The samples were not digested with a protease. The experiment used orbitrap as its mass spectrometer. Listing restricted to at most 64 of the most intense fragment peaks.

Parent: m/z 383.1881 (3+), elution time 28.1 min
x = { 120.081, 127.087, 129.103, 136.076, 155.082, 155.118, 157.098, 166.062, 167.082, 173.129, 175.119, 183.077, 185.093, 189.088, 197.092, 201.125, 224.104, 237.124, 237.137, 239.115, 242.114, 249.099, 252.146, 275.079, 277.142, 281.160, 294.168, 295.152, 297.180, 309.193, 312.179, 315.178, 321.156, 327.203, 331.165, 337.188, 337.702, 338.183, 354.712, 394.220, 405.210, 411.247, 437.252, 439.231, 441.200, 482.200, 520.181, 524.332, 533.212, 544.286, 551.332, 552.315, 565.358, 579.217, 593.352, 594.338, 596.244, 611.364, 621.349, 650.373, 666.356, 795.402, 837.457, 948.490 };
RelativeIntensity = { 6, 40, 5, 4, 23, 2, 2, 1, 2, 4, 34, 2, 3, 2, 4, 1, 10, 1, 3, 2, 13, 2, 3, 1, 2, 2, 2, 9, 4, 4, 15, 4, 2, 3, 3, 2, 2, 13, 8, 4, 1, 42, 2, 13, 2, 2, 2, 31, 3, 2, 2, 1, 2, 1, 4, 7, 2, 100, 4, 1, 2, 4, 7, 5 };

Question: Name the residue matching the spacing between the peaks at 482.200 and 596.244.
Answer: The spacing comes out at 114.044. That corresponds to asparagine (N), residue mass 114.043.

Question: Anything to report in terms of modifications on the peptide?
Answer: No reportable modification.

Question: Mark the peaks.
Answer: y1 +R at 175.119 | y2 +Y at 338.183 | y3 +T at 439.231 | y4 +L at 552.315 | y5 +N at 666.356 | y6 +E at 795.402 | b4 at 482.200 | b5 +N at 596.244 | y2-NH3 at 321.156 | b5-NH3 at 579.217 | immonium Y at 136.076

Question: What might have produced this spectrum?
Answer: NTHENLTYR
Assignment confidence: 99%

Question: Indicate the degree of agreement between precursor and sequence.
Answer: The deviation from the calculated m/z of 383.1879 is +0.6 ppm.

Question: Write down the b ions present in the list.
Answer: b4 and b5.

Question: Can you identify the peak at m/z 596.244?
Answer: The signal at m/z 596.244 is annotated b5: the first 5 residues (NTHEN), charge 1+.

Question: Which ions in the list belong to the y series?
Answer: y1, y2, y3, y4, y5 and y6.